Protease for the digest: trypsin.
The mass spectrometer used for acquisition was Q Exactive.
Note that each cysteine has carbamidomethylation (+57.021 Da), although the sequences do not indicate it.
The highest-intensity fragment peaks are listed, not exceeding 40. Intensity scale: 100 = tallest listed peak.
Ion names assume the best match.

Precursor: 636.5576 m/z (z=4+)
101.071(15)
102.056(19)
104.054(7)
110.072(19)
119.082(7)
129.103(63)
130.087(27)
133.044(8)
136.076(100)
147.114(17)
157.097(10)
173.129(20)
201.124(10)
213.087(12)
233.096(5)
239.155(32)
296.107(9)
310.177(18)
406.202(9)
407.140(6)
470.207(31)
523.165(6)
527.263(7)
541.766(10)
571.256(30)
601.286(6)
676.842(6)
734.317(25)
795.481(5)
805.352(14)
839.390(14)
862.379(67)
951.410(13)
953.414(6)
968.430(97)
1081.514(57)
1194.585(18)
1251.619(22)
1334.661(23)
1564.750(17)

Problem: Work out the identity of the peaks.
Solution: 147.114 -> y1 +K; 310.177 -> y2 +Y; 470.207 -> y3 +C; 571.256 -> y4 +T; 734.317 -> y5 +Y; 805.352 -> y6 +A; 862.379 -> y7 +G; 601.286 -> b5; 839.390 -> b7 +TH; 968.430 -> b8 +E; 1081.514 -> b9 +L; 1194.585 -> b10 +L; 1251.619 -> b11 +G; 676.842 -> b12 2+ +T; 129.103 -> y1-H2O; 130.087 -> y1-NH3; 951.410 -> b8-NH3; 1334.661 -> b12-H2O; 1564.750 -> b14-H2O; 157.097 -> int. VG; 173.129 -> int. TV-CO; 201.124 -> int. TV; 102.056 -> E immonium; 110.072 -> H immonium; 133.044 -> C(cam) immonium; 136.076 -> Y immonium

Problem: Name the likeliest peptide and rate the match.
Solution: KIDEDTHELLGTETVGAYTCYK [99%]

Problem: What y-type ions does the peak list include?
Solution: y1, y2, y3, y4, y5, y6 and y7.

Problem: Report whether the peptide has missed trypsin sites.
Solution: The peptide has 1, after K1.